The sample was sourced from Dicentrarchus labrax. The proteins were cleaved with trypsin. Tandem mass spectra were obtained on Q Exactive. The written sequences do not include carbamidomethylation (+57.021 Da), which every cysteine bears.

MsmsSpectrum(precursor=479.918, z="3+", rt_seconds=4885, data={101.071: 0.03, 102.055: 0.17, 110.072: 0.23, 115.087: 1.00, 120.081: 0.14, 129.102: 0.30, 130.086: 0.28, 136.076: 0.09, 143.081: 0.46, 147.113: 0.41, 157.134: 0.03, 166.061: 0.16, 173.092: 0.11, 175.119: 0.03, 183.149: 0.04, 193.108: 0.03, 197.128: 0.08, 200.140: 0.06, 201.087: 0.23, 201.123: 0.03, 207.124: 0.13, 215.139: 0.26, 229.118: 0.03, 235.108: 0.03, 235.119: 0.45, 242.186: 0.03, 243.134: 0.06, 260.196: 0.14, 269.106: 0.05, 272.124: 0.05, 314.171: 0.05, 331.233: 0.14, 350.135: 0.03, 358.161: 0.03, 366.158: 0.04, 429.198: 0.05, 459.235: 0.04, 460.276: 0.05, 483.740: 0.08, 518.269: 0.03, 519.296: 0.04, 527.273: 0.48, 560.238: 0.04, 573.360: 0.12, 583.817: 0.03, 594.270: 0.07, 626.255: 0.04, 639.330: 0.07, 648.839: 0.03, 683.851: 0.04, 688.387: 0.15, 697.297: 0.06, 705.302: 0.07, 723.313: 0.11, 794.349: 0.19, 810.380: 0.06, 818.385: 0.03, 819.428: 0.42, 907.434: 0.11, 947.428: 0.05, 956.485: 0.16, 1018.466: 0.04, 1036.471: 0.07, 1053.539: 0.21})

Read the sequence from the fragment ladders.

The precursor's neutral mass is 1436.732 Da, given m/z 479.918 and charge 3+.

y series | from C-terminus | start H2O + H+ (19.018):
y1 147.113: +128.095 = K
y2 260.196: +113.083 = L/I
y3 331.233: +71.037 = A
y4 460.276: +129.043 = E
y5 573.360: +113.084 = L/I
y6 688.387: +115.027 = D
y7 819.428: +131.041 = M
y8 956.485: +137.057 = H
y9 1053.539: +97.054 = P
Taking the last y ion from MH+ leaves 384.20 = a gap, not read here

b ions: N-terminus first, starting mass one proton (1.007):
b2 143.081: +142.074 = tentatively A + A
b3 272.124: +129.043 = E

From b 272.124, y 1053.539 and the neutral mass: 113.08 = L/I

From these steps alone: <142.074>ELPHMDLEALK. Leu and Ile weigh the same, so both are written L.

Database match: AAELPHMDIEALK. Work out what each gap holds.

- AA: calculated 142.074, observed 142.074
The whole peptide comes to 1436.733 Da, against 1436.732 measured.

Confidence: 99%
Assignments:
147.113: y1
260.196: y2
331.233: y3
460.276: y4
573.360: y5
688.387: y6
819.428: y7
956.485: y8
1053.539: y9
527.273: y9^2+
583.817: y10^2+
683.851: y12^2+
143.081: b2
272.124: b3
129.102: y1-H2O
130.086: y1-NH3
242.186: y2-H2O
518.269: y9-H2O^2+
639.330: y11-H2O^2+
115.087: a2
173.092: internal AE-CO
201.087: internal AE
201.123: internal DI-CO
207.124: internal PH-CO
215.139: internal EL-CO
229.118: internal DI
235.119: internal PH
243.134: internal EL
269.106: internal HM
314.171: internal AEL
358.161: internal DIE
366.158: internal PHM
429.198: internal DIEA
594.270: internal PHMDI
723.313: internal PHMDIE
102.055: immonium E
110.072: immonium H